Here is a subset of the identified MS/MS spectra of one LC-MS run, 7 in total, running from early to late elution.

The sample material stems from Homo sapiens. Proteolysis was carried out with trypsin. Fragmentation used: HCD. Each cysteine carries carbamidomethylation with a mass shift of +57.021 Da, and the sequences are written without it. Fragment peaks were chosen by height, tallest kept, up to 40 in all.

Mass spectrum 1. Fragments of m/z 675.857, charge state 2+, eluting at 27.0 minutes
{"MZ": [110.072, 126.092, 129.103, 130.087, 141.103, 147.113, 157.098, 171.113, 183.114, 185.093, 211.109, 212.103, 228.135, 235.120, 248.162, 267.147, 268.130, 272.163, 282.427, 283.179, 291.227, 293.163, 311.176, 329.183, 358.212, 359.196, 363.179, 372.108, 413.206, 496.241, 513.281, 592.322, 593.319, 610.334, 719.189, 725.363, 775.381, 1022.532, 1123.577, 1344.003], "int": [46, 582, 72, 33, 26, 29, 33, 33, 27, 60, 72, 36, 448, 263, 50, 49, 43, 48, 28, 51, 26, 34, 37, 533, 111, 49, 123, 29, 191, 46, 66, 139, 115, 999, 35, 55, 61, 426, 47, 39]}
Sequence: [Acetyl]-GKTPSLDPHQTK
Est. probability: 0.99
Fragment ions:
mz,ion
110.072,immonium H
129.103,y1-H2O
130.087,y1-NH3
147.113,y1
157.098,internal PS-CO
185.093,internal PS
211.109,b2-NH3
228.135,b2
235.120,internal PH
248.162,y2
311.176,b3-H2O
329.183,b3
358.212,y3-H2O
359.196,y3-NH3
363.179,internal PHQ
413.206,internal PSLD
496.241,b5-NH3
513.281,y4
592.322,y5-H2O
610.334,y5
725.363,y6
1022.532,y9
1123.577,y10

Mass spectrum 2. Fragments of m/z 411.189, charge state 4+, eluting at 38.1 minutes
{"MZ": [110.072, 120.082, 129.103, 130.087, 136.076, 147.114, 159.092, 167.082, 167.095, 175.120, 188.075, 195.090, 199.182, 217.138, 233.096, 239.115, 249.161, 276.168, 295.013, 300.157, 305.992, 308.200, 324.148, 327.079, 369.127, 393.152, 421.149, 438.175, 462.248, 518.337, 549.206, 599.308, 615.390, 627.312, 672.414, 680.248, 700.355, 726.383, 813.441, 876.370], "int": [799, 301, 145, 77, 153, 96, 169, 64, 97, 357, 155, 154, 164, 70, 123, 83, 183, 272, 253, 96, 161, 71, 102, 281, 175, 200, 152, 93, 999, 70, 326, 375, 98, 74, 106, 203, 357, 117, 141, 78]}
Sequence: MEDGHQMLTHWTR
Est. probability: 0.99
Fragment ions:
mz,ion
110.072,immonium H
159.092,immonium W
167.095,internal GH-CO
175.120,y1
195.090,internal GH
233.096,a2
239.115,internal TH
276.168,y2
300.157,y4++
324.148,internal HW
438.175,internal DGHQ
462.248,y3
599.308,y4
680.248,b6-H2O
700.355,y5
813.441,y6

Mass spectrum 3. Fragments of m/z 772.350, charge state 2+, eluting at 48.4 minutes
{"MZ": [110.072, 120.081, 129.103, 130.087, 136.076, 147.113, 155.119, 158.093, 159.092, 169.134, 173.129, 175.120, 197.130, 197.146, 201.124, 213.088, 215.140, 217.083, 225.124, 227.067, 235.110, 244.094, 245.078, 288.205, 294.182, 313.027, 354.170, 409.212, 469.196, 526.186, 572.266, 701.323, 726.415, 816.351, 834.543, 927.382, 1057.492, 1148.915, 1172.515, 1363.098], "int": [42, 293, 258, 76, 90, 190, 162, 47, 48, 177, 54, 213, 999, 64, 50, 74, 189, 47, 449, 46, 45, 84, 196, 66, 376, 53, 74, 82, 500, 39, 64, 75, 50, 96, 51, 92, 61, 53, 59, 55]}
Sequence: [Acetyl]-SLEDLQDEYDFK
Est. probability: 0.99
Fragment ions:
mz,ion
120.081,immonium F
129.103,y1-H2O
130.087,y1-NH3
136.076,immonium Y
147.113,y1
215.140,a2
217.083,internal ED-CO
225.124,b2-H2O
227.067,internal ED-H2O
244.094,internal QD
245.078,internal ED
294.182,y2
354.170,b3-H2O
409.212,y3
469.196,b4-H2O
572.266,y4
701.323,y5
816.351,y6
927.382,y7-NH3
1057.492,y8
1172.515,y9

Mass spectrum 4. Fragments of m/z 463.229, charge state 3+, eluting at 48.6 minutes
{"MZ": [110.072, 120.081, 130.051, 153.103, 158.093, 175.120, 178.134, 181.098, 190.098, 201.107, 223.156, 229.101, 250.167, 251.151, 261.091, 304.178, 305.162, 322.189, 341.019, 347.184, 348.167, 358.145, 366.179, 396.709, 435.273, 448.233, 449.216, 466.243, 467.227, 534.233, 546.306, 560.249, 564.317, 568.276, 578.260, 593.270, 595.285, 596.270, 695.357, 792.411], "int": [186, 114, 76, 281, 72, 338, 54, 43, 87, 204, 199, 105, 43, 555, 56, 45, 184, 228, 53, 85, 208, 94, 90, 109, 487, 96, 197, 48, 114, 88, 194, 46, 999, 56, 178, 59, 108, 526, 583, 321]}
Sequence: HLN[Deamidated]TEPMEIFR
Est. probability: 0.99
Fragment ions:
mz,ion
110.072,immonium H
120.081,immonium F
158.093,y1-NH3
175.120,y1
201.107,internal PM-CO
223.156,a2
229.101,internal PM
251.151,b2
261.091,internal ME
304.178,y2-H2O
305.162,y2-NH3
322.189,y2
348.167,b3-H2O
358.145,internal EPM
366.179,b3
396.709,y6++
435.273,y3
449.216,b4-H2O
467.227,b4
546.306,y4-H2O
564.317,y4
568.276,a5
578.260,b5-H2O
596.270,b5
695.357,y5
792.411,y6

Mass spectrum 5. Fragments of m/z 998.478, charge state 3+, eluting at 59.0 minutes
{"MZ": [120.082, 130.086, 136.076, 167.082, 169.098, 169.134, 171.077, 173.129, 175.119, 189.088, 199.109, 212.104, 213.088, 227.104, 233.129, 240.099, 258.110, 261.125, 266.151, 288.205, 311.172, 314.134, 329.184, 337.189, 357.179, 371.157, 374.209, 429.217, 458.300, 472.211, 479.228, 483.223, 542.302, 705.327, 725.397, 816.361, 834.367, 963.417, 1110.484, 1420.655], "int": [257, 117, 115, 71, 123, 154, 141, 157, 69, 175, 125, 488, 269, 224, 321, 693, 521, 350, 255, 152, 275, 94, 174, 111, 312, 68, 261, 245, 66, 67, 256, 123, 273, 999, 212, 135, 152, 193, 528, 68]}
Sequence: STSVPAPYISVTPDASPNVFEEPESNMK
Est. probability: 0.90
Fragment ions:
mz,ion
120.082,immonium F
130.086,y1-NH3
136.076,immonium Y
169.098,internal PA
171.077,b2-H2O
189.088,b2
199.109,internal TP
212.104,internal PN
213.088,internal PD
227.104,internal EP
258.110,b3-H2O
261.125,y2-NH3
266.151,internal PAP
311.172,internal PNV
314.134,internal TPD
357.179,b4-H2O
371.157,internal PDAS
374.209,internal PYI
429.217,internal PAPY
479.228,y4
542.302,internal PAPYI
705.327,y6
816.361,y7-H2O
834.367,y7
963.417,y8
1110.484,y9
1420.655,y12

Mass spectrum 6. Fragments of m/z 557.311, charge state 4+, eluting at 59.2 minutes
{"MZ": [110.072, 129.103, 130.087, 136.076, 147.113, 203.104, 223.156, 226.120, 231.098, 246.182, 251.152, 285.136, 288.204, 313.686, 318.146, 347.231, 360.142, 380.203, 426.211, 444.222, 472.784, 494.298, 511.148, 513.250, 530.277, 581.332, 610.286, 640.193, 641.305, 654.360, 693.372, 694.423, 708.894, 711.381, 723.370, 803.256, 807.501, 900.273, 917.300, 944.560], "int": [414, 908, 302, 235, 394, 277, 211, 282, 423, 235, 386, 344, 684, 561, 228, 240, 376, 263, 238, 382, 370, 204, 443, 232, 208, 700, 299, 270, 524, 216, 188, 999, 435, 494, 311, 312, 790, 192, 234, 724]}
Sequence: GSNKGPLGVTEELHIISFTVK
Est. probability: 0.99
Fragment ions:
mz,ion
110.072,immonium H
129.103,y1-H2O
130.087,y1-NH3
147.113,y1
203.104,internal TE-CO
223.156,internal LH-CO
231.098,internal TE
246.182,y2
251.152,internal LH
347.231,y3
360.142,internal TEE
426.211,b5-H2O
444.222,b5
472.784,y8++
494.298,y4
581.332,y5
654.360,b7
693.372,b8-H2O
694.423,y6
708.894,y12++
711.381,b8
807.501,y7
944.560,y8

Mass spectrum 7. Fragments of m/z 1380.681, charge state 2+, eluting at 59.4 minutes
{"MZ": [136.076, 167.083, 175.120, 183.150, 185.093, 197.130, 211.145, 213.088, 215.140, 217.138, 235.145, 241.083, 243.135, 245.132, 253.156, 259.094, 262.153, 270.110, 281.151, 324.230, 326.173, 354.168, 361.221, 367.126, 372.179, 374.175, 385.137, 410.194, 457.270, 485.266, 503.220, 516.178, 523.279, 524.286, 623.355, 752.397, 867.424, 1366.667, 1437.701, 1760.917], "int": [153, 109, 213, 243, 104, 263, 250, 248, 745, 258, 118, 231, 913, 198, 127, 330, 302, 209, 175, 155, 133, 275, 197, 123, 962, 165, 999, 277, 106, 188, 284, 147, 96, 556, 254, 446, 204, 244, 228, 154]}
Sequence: IEEIMPN[Deamidated]GDPLLAGQNTVDEVYVSR
Est. probability: 0.98
Fragment ions:
mz,ion
136.076,immonium Y
175.120,y1
183.150,internal PL-CO
185.093,internal PN[Deamidated]-CO
211.145,internal PL
213.088,internal PN[Deamidated]
215.140,a2
217.138,internal IM-CO
241.083,internal EE-H2O
243.135,b2
245.132,internal IM
259.094,internal EE
262.153,y2
270.110,internal PN[Deamidated]G
324.230,internal PLL
326.173,internal DPL
354.168,b3-H2O
361.221,y3
372.179,b3
374.175,internal EIM
385.137,internal PN[Deamidated]GD
457.270,a4
485.266,b4
503.220,internal EEIM
524.286,y4
623.355,y5
752.397,y6
867.424,y7
1366.667,y12
1437.701,y13
1760.917,y16